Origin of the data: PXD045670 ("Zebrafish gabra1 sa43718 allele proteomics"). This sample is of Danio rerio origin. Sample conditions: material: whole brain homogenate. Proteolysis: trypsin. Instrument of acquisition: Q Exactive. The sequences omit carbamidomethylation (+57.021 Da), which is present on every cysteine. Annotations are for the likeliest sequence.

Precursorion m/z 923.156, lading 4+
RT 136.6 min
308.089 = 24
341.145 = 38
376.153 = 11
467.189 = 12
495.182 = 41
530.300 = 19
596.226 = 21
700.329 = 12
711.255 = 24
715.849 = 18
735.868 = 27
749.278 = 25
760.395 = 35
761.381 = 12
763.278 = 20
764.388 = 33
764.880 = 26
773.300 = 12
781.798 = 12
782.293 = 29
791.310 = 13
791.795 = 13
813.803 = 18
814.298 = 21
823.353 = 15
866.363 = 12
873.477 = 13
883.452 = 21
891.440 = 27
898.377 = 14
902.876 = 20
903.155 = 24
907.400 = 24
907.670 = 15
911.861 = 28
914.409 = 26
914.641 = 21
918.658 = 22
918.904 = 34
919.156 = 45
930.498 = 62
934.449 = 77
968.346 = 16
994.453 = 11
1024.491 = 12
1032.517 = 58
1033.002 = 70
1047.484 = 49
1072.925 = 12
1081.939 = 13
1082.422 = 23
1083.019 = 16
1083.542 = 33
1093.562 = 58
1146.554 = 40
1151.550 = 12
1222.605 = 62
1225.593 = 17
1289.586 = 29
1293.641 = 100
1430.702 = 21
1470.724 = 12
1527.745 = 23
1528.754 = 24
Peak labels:
  530.300 y4
  760.395 y6
  873.477 y7
  930.498 y8
  1093.562 y9
  1222.605 y10
  1293.641 y11
  1430.702 y12
  715.849 y12++
  1527.745 y13
  764.388 y13++
  934.449 y16++
  1032.517 y18++
  1083.019 y19++
  1151.550 y20++
  495.182 b4
  596.226 b5
  711.255 b6
  782.293 b7
  968.346 b9
  763.278 b14++
  813.803 b15++
  911.861 b17++
  1081.939 b20++
  866.363 b24+++
  1072.925 b20-H2O++
  467.189 a4
  918.658 precursor-H2O++++
  918.904 precursor-NH3++++
  341.145 int. PEN
  814.298 b15++ 13C
  919.156 precursor-NH3++++ 13C
  1528.754 y13 13C
Top hit: (ac)-ADEHTDAGESM(ox)EGHTPVPENPHAEYGLTENIQR - 0.99
Theoretical neutral mass: 3688.5972 Da
Intensity explained: 60%
Backbone bonds with an ion: 18 of 32
Protein match: Protein dpy-30 homolog (dpy30, B8JMZ3)
Order taken from the database: A1-H4, G8-E9, S10-G13, P16-V17, P18-N20, T28-E29, N30-R33